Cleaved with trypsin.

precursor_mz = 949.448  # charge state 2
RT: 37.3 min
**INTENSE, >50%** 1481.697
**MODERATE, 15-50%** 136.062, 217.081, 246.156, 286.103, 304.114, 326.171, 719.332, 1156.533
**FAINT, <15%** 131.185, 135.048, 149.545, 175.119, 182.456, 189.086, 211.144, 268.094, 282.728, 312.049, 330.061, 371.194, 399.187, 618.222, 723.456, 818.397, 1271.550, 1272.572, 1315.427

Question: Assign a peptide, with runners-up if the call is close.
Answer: SESLPLDSNHVNTEEAR - 99%

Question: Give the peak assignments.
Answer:
175.119  y1
189.086  a2
211.144  LP internal
217.081  b2
246.156  y2
286.103  b3-18
304.114  b3
326.171  PLD internal
399.187  b4-18
719.332  y6
818.397  y7
1156.533  y10
1271.550  y11
1481.697  y13

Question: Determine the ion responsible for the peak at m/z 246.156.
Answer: Assignment for m/z 246.156: y2, i.e. the last 2 residues (AR), charge 1+.

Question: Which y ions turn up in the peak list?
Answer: y1, y2, y6, y7, y10, y11 and y13.

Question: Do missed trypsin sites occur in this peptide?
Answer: Zero missed sites.